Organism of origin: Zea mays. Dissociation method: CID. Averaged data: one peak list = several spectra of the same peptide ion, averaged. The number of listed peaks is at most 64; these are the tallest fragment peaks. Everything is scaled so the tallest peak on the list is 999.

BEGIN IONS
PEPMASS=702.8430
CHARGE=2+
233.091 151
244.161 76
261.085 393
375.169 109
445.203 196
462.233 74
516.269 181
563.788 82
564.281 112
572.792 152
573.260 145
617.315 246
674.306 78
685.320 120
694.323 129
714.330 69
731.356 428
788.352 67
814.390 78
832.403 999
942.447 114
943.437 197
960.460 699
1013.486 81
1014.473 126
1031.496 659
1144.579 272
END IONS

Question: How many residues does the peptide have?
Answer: A total of 13 residues.

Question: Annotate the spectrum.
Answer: {"a2": 233.09, "y2": 244.16, "b2": 261.09, "b4": 445.20, "y5": 516.27, "y11-H2O^2+": 563.79, "y11-NH3^2+": 564.28, "y11^2+": 572.79, "b5": 573.26, "y6": 617.32, "b6": 674.31, "p-NH3^2+": 694.32, "y7-NH3": 714.33, "y7": 731.36, "b7": 788.35, "y8-H2O": 814.39, "y8": 832.40, "y9-H2O": 942.45, "y9-NH3": 943.44, "y9": 960.46, "y10-H2O": 1013.49, "y10-NH3": 1014.47, "y10": 1031.50, "y11": 1144.58}

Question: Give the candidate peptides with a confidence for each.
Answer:
1. MELAQTNTGNTPK, 99%

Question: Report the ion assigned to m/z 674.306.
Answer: The peak at m/z 674.306 comes from b6, that is, the first 6 residues (MELAQT), charge 1+.

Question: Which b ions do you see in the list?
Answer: b2, b4, b5, b6 and b7.

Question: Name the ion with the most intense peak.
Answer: You are looking at y8 at m/z 832.403, which corresponds to the last 8 residues (TNTGNTPK), charge 1+.

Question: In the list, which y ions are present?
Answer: y2, y5, y6, y7, y8, y9, y10 and y11.